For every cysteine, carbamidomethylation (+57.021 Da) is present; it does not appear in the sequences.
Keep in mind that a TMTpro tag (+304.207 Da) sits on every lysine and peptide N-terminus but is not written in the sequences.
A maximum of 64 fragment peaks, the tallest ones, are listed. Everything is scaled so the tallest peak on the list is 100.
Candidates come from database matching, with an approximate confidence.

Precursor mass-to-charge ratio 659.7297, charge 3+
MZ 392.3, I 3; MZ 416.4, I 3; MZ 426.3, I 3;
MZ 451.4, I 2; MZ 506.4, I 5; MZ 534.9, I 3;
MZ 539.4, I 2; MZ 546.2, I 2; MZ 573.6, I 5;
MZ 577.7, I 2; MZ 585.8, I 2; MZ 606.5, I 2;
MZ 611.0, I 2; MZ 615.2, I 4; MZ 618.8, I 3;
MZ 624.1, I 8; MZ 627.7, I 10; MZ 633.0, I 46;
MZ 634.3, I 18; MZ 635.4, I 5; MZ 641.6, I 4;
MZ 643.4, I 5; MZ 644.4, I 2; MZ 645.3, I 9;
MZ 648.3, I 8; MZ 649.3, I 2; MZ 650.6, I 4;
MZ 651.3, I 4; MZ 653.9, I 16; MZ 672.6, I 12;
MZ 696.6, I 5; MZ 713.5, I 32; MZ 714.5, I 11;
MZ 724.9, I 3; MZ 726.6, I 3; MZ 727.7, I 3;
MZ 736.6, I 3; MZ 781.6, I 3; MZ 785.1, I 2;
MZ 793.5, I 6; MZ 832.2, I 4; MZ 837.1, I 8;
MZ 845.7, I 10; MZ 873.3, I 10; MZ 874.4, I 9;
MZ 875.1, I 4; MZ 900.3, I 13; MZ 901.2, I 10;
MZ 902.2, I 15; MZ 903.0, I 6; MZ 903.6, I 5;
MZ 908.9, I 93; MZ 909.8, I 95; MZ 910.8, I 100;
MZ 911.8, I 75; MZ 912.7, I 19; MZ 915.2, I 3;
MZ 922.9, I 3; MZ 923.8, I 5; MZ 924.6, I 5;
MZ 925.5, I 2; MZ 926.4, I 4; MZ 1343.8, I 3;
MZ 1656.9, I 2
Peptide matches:
* SNQPTKPSLQLR	0.99
Calculated mass: 1976.1664 Da | Error: +0.4 ppm | Intensity explained: 26% | Termini: one end was not made by the enzyme
Assigned peaks: 713.5 -> y6; 573.6 -> y7^2; 736.6 -> y10^2; 793.5 -> y11^2; 392.3 -> b1; 506.4 -> b2; 634.3 -> b3; 832.2 -> b5; 633.0 -> b6^2; 724.9 -> b8^2; 781.6 -> b9^2; 845.7 -> b10^2; 902.2 -> b11^2; 672.6 -> y9^2 or b7-H2O^2; 653.9 -> prec-H2O^3; 635.4 -> b3 iso1; 714.5 -> y6 iso1

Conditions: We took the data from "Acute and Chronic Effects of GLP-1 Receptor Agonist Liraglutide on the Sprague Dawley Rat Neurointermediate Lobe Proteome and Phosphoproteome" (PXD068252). Organism(s): Rattus norvegicus. The sample: material: neurointermediate lobe of pituitary; strain: Sprague Dawley; fraction: 10. enzyme=trypsin. Instrument: Orbitrap Fusion Lumos; fragmentation: CID. The fragment scans are low resolution (about ±0.5 m/z).